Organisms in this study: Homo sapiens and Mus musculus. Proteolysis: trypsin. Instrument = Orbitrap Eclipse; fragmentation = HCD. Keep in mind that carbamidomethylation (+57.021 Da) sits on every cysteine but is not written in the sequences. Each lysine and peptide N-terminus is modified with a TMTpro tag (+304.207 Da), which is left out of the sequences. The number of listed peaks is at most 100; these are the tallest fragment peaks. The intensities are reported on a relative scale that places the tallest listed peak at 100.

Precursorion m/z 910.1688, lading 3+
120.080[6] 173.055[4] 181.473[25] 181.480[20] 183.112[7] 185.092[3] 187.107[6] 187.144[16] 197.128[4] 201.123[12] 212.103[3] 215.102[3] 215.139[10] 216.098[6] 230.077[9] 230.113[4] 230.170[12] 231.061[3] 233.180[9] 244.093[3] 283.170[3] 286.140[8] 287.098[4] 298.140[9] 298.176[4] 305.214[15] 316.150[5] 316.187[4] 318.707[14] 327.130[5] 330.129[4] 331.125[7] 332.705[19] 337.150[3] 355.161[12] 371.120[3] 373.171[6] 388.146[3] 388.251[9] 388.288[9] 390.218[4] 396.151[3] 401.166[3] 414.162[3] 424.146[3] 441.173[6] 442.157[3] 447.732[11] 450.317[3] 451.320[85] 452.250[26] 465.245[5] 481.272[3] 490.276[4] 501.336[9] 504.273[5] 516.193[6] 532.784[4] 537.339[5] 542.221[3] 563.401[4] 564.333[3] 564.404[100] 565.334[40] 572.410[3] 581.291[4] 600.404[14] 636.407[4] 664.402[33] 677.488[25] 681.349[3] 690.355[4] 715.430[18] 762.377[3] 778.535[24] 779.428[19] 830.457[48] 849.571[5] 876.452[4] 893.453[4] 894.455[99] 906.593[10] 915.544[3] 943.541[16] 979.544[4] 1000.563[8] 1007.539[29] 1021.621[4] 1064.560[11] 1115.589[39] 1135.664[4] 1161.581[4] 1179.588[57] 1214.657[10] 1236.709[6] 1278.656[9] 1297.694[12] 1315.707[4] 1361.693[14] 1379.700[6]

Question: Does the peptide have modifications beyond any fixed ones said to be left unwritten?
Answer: Yes, the peptide is modified: oxidation on M1.

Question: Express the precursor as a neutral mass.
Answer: Evaluating 3 × (m/z − 1.00728) gives 2727.485 Da.

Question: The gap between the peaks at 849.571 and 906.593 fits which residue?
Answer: Observed difference: 57.022. Matching residue: glycine (G). Residue mass: 57.021.

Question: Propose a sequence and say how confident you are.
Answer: M[+15.9949]LVDDIGDVTITNDGATILK
Probability correct: 99%
Competing matches: n/a

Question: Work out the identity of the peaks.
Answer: 173.055 = GD internal | 183.112 = VT-18 internal | 187.107 = VD-28 internal | 187.144 = TI-28 internal | 197.128 = TI-18 internal | 201.123 = VT internal | 212.103 = GAT-18 internal | 215.102 = VD internal | 215.139 = TI internal | 216.098 = TN internal | 230.077 = ND internal | 230.113 = GAT internal | 231.061 = DD internal | 244.093 = DGA internal | 286.140 = DIG internal | 287.098 = NDG internal | 298.140 = DVT-18 internal | 298.176 = TIT-18 internal | 305.214 = whole tag | 316.150 = DVT internal | 316.187 = TIT internal | 330.129 = VDD internal | 331.125 = TND internal | 373.171 = GDVT internal | 388.146 = TNDG internal | 401.166 = DDIG internal | 451.320 = y1 | 452.250 = b1 | 501.336 = b2-64 | 537.339 = a2 | 564.404 = y2 | 565.334 = b2 | 600.404 = b3-64 | 636.407 = a3 | 664.402 = b3 | 677.488 = y3 | 715.430 = b4-64 | 778.535 = y4 | 779.428 = b4 | 830.457 = b5-64 | 849.571 = y5 | 876.452 = b5-18 | 894.455 = b5 | 906.593 = y6 | 943.541 = b6-64 | 979.544 = a6 | 1000.563 = b7-64 | 1007.539 = b6 | 1021.621 = y7 | 1064.560 = b7 | 1115.589 = b8-64 | 1135.664 = y8 | 1161.581 = b8-18 | 1179.588 = b8 | 1214.657 = b9-64 | 1236.709 = y9 | 1278.656 = b9 | 1315.707 = b10-64 | 1361.693 = b10-18 | 1379.700 = b10

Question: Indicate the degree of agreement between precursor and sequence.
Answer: The calculated m/z is 910.1693, so the error is -0.6 ppm.

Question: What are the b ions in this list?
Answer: b1, b2, b3, b4, b5, b6, b7, b8, b9 and b10.

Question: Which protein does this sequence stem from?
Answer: T-complex protein 1 subunit alpha (TCP1, P17987, Homo sapiens), residues 44 to 63; number of other genes with the same peptide: 1.

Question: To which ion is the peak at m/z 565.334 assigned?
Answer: The ion b2 gives the peak at m/z 565.334; it corresponds to the first 2 residues (ML), charge 1+.